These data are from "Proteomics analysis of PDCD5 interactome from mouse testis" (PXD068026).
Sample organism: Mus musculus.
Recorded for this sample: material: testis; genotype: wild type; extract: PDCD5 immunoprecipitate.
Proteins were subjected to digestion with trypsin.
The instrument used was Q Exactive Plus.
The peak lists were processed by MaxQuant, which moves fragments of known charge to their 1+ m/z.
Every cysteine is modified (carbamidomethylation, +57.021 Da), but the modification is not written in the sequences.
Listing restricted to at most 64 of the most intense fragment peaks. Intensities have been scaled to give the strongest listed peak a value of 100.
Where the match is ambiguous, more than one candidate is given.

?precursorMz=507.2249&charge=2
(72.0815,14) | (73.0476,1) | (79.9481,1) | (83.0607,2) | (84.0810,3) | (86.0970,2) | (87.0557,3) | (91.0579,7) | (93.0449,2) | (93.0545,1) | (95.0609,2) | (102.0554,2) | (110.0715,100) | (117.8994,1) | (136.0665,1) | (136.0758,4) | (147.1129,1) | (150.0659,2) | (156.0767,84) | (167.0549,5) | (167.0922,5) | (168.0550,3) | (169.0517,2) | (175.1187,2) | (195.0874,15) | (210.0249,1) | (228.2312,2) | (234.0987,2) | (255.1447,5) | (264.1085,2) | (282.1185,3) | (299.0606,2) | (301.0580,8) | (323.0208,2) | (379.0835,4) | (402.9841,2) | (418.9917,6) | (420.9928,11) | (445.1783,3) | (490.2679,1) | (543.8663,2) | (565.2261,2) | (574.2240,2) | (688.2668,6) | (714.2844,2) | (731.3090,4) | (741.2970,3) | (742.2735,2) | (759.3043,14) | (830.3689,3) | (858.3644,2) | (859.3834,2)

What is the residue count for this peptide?
9 amino acid residues.

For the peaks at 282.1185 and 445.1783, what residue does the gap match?
The difference is 163.0598, which corresponds to tyrosine (Y), residue mass 163.0633.

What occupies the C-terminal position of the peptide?
It is histidine (H).

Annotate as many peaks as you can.
110.0715 H immonium, 156.0767 y1, 195.0874 b2, 72.0815 V immonium, 759.3043 b7, 688.2668 b6, 255.1447 y2, 167.0922 a2, 136.0758 Y immonium, 731.3090 a7, 741.2970 b7-H2O, 282.1185 b3, 87.0557 N immonium, 445.1783 b4, 574.2240 b5, 858.3644 b8, 102.0554 E immonium, 742.2735 b7-NH3, 264.1085 b3-H2O

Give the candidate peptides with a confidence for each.
HGSYENAVH
Assignment confidence: confident, 99%

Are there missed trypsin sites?
It has none.

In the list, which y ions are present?
y1 and y2.

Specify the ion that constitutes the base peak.
The peak at m/z 110.0715 comes from H immonium, that is, the immonium ion of histidine.

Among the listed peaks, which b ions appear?
b2, b3, b4, b5, b6, b7 and b8.